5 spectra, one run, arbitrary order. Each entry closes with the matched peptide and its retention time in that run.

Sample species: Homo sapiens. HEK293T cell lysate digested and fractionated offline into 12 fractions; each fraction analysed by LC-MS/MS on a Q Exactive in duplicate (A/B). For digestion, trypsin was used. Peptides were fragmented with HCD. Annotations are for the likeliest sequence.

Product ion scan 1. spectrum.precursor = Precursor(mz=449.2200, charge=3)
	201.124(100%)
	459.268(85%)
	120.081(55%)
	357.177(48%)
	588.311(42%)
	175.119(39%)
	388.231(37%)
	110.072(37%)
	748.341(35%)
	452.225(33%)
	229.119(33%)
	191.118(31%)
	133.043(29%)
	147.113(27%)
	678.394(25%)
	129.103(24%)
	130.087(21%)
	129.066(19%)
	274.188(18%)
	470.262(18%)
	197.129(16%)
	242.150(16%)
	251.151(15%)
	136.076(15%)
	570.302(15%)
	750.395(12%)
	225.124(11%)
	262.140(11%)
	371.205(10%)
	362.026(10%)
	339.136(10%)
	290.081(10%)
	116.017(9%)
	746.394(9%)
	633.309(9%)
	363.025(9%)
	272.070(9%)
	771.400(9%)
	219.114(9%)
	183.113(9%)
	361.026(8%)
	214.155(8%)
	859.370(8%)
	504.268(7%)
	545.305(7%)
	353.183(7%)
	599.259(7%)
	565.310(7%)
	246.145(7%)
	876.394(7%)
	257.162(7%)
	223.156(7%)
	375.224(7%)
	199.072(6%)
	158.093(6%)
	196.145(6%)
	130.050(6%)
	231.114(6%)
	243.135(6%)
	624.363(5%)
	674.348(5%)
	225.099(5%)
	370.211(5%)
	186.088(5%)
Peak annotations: 175.119 y1+; 274.188 y2+; 388.231 y3+; 459.268 y4+; 588.311 y5+; 748.341 y6+; 876.394 y7+; 229.119 b2+; 357.177 b3+; 470.262 b4+; 158.093 y1-NH3+; 257.162 y2-NH3+; 371.205 y3-NH3+; 570.302 y5-H2O+; 859.370 y7-NH3+; 201.124 a2+; 186.088 internal AN; 214.155 internal LQ-CO; 242.150 internal LQ; 272.070 internal C(cam)E-H2O; 290.081 internal C(cam)E; 370.211 internal QLQ; 133.043 imm C(cam)
Candidates, best first:
1) DLQLQC(cam)EANVR, high
Recorded at 90.2 min

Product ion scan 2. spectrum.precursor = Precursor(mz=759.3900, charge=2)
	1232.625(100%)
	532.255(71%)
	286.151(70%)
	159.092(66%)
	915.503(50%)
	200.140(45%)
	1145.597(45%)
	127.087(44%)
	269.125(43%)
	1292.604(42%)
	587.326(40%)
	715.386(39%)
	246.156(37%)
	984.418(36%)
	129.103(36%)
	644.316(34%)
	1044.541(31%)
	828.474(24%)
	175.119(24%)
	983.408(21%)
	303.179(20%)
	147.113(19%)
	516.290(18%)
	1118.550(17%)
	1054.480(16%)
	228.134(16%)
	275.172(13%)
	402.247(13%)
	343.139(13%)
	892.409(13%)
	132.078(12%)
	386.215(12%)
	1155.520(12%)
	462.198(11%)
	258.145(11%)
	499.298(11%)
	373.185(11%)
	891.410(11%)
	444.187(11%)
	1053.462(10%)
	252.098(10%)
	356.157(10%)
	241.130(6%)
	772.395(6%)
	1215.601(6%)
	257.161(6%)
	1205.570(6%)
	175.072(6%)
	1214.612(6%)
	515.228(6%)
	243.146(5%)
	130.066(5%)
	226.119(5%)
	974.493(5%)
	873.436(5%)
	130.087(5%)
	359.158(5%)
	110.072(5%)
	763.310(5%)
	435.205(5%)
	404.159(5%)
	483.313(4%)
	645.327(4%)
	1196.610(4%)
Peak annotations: 175.119 y1+; 303.179 y2+; 402.247 y3+; 516.290 y4+; 587.326 y5+; 715.386 y6+; 828.474 y7+; 915.503 y8+; 1044.541 y9+; 1145.597 y10+; 1232.625 y11+; 286.151 b2+; 373.185 b3+; 1215.601 b11+; 1214.612 y11-H2O+; 269.125 b2-NH3+; 356.157 b3-NH3+
Candidates, best first:
1) (carb)-NKSTESLQANVQR, very high
Probably mixed in: NISSGSTTSADLPNR (2+, m/z 760.37): 228.134 b2+; 386.215 y3+; 499.298 y4+; 772.395 y7+; 974.493 y9+; 1118.550 y11+; 1205.570 y12+; 1292.604 y13+
Recorded at 56.9 min

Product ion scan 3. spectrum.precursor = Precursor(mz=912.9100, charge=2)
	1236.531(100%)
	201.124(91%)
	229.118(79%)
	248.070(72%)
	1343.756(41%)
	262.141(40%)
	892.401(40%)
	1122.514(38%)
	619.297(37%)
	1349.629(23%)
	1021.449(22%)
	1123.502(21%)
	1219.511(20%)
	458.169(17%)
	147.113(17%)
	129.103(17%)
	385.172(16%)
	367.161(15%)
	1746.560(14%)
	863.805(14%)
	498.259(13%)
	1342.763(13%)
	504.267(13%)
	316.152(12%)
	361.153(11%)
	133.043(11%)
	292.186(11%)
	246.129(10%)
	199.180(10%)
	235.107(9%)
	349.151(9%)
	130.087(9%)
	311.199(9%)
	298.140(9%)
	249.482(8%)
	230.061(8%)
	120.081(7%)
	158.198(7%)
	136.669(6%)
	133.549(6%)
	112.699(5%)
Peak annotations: 147.113 y1+; 262.141 y2+; 504.267 y4+; 619.297 y5+; 892.401 y7+; 1021.449 y8+; 1122.514 y9+; 1236.531 y10+; 1349.629 y11+; 229.118 b2+; 316.152 b3+; 129.103 y1-H2O+; 130.087 y1-NH3+; 1219.511 y10-NH3+; 298.140 b3-H2O+; 458.169 b4-H2O+; 201.124 a2+; 230.061 internal SC(cam)-H2O; 248.070 internal SC(cam); 361.153 internal ISC(cam); 133.043 imm C(cam)
Candidates, best first:
1) DISC(cam)INTEC(cam)IDIEDK, high
Recorded at 139.5 min

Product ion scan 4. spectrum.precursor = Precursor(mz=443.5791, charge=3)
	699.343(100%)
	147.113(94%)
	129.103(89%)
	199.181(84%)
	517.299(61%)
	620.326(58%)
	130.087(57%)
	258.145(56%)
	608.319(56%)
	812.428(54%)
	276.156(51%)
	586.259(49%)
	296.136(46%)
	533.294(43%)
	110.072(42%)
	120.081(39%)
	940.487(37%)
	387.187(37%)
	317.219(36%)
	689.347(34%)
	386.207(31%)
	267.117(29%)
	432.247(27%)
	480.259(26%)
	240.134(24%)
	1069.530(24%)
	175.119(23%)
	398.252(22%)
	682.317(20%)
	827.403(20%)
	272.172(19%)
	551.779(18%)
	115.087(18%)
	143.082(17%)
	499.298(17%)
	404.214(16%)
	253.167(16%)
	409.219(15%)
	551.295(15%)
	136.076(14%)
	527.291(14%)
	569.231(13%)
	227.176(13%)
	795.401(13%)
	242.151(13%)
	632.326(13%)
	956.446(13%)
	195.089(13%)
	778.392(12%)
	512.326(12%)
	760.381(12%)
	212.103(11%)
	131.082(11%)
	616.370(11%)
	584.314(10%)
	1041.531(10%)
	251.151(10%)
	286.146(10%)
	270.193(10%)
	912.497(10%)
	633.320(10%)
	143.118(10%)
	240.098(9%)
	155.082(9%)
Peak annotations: 147.113 y1+; 276.156 y2+; 404.214 y3+; 517.299 y4+; 632.326 y5+; 689.347 y6+; 551.779 y9++; 608.319 y10++; 227.176 b2+; 812.428 b7+; 527.291 b9++; 129.103 y1-H2O+; 130.087 y1-NH3+; 258.145 y2-H2O+; 386.207 y3-H2O+; 387.187 y3-NH3+; 795.401 b7-NH3+; 199.181 a2+
Candidates, best first:
1) IIREQGDLQEK, very high
Recorded at 39.2 min

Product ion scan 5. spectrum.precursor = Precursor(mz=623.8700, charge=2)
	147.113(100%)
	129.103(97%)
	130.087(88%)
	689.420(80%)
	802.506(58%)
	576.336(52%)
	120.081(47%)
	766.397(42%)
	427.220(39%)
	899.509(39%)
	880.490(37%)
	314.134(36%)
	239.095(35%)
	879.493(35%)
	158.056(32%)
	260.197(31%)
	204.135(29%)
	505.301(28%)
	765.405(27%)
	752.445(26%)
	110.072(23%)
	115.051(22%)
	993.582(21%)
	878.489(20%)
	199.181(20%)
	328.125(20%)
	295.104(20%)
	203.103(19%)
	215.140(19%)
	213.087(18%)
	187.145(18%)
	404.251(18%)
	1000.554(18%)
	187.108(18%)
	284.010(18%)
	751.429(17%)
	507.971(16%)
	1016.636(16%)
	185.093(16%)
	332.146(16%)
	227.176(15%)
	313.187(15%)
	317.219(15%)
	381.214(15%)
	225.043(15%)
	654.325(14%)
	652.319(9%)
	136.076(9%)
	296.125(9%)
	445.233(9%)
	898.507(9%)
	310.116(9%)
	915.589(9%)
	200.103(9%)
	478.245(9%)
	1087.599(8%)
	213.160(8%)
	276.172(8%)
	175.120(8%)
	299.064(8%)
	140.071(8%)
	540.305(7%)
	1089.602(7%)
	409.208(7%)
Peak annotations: 147.113 y1+; 204.135 y2+; 317.219 y3+; 404.251 y4+; 505.301 y5+; 576.336 y6+; 689.420 y7+; 802.506 y8+; 915.589 y9+; 1016.636 y10+; 332.146 b3+; 445.233 b4+; 129.103 y1-H2O+; 130.087 y1-NH3+; 187.108 y2-NH3+; 213.087 b2-H2O+; 314.134 b3-H2O+; 427.220 b4-H2O+; 540.305 b5-H2O+; 203.103 a2+; 187.145 internal TL-CO; 199.181 internal LL-CO; 215.140 internal TL; 227.176 internal LL
Candidates, best first:
1) ETTLLLATSLGK, very high
Recorded at 164.5 min